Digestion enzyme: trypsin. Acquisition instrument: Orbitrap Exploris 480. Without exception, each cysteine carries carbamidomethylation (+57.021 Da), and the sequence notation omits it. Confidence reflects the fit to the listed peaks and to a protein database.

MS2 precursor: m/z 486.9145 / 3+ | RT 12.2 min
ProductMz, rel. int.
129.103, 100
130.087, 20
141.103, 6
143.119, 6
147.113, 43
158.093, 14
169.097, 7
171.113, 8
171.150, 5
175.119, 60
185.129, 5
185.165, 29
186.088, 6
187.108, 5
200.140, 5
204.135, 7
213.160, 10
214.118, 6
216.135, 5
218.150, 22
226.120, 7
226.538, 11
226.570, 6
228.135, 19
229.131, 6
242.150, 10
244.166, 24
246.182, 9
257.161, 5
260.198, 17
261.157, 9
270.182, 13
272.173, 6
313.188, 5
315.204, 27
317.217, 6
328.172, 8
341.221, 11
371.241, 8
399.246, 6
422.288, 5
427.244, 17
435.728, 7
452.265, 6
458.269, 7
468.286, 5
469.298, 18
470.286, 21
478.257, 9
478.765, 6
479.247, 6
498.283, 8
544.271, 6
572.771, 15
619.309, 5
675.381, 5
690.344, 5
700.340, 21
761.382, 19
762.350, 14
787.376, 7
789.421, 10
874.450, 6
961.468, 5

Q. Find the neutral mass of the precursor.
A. The value is 1457.722 Da, the product of (m/z − 1.00728) and 3.

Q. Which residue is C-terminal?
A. Lysine, K.

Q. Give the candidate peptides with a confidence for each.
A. RGNVASDSKNDPAK, firm

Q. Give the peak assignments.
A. 129.103 y_1-18, 130.087 y_1-17, 147.113 y_1, 200.140 y_2-18, 218.150 y_2, 315.204 y_3, 328.172 b_3, 399.246 a_4, 427.244 b_4, 470.286 a_5, 498.283 b_5, 544.271 y_5, 572.771 b_11(2+), 700.340 b_7, 787.376 b_8, 961.468 y_9